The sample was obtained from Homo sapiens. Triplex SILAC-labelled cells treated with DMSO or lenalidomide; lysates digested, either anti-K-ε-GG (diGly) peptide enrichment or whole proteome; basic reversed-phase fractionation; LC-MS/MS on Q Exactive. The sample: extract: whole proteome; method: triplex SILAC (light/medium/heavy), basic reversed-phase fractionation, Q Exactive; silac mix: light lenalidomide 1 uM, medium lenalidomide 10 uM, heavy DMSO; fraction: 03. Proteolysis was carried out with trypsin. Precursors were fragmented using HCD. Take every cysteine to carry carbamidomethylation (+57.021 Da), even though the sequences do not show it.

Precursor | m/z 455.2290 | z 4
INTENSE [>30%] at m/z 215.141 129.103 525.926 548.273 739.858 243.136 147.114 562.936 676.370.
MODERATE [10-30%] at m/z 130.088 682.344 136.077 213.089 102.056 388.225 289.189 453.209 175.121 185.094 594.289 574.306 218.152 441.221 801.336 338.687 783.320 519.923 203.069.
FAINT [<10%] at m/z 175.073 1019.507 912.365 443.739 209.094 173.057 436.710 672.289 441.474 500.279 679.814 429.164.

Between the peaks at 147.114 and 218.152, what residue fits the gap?
The distance between the peaks is 71.038, which fits the residue mass of alanine (A), 71.037.

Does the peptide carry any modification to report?
No, there is none to report.

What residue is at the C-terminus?
Lysine, symbol K.

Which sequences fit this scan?
1. IEPDSEKDEVKGSDAAK [confident]

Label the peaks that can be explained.
a2: 215.14
y1-H2O: 129.10
y15^3: 525.93
y6: 548.27
y14^2: 739.86
b2: 243.14
y1: 147.11
y7: 676.37
y1-NH3: 130.09
y13^2: 682.34
int PD: 213.09
Imm-E: 102.06
y8^2: 388.23
y3: 289.19
int PD-CO: 185.09
y11^2: 574.31
y2: 218.15
y7^2: 338.69
int DS: 203.07
int DS-CO: 175.07
y10: 1019.51
y9-H2O^2: 443.74
int PDSEKD: 672.29
int EPDS: 429.16

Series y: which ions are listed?
y1, y2, y3, y6, y7, y8, y10, y11, y13, y14 and y15.

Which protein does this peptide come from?
Nucleosome-remodeling factor subunit BPTF (BPTF, Q12830), residues 1089 to 1105.

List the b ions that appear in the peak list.
b2.

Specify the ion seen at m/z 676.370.
mz=676.370; ion=y7; description=the last 7 residues (KGSDAAK), charge 1+